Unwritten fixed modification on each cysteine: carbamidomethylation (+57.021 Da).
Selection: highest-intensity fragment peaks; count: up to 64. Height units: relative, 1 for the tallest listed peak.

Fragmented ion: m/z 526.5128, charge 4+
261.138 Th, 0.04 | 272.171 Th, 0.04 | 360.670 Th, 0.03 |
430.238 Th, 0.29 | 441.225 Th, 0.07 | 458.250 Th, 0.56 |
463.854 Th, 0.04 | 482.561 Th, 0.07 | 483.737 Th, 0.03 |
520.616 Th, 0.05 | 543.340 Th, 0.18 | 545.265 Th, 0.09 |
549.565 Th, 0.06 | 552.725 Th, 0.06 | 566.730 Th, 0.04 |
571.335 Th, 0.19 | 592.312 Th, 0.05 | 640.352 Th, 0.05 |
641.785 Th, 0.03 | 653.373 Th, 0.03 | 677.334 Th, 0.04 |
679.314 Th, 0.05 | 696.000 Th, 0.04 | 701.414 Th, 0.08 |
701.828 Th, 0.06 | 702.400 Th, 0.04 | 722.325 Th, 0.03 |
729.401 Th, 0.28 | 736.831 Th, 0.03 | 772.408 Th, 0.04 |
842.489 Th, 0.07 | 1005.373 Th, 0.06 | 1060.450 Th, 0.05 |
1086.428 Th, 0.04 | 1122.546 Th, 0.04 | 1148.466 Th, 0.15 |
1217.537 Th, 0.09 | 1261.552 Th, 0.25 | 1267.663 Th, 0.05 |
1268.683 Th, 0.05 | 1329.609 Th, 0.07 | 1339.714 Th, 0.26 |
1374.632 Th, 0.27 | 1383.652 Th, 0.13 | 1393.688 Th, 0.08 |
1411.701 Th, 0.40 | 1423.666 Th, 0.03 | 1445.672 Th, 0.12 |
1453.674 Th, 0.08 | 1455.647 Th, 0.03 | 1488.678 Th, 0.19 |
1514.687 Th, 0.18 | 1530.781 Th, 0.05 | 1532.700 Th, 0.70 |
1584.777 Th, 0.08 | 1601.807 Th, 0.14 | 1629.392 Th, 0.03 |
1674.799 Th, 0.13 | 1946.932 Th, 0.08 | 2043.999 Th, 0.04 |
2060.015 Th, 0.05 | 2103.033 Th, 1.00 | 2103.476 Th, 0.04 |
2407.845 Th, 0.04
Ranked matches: {"RPFGISALIVGFDFDGTPR and a calcium ion in place of two protons (+37.947 Da), position not fixed by the fragments": 0.90}
From protein: Proteasome subunit alpha type-7 (Psma7, Q9Z2U0)
Protein's organism: Mus musculus
Labelled peaks: y2 (272.171), y4 (430.238), y5 (545.265), y10 (1148.466), y11 (1261.552), y12 (1374.632), y13 (1445.672), y14 (1532.700), y18 (1946.932), b4 (458.250), b5 (571.335), b7 (729.401), b8 (842.489), b13 (1411.701), y12-NH3++ (679.314), y14-H2O (1514.687), b4-NH3 (441.225), b6-H2O (640.352), b13-H2O (1393.688), a5 (543.340), parent (2103.033)

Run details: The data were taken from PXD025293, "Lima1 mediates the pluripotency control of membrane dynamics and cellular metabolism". The sample derives from Mus musculus. Sample conditions: treatment: proximity-dependent biotinylation of Lima1 interactors; extract: anti-biotin antibody enrichment of biotinylated peptides. Digestion protease: trypsin. Instrument of acquisition: timsTOF Pro. Multiply charged fragments may be listed at their singly charged m/z, since the data were charge-deconvoluted.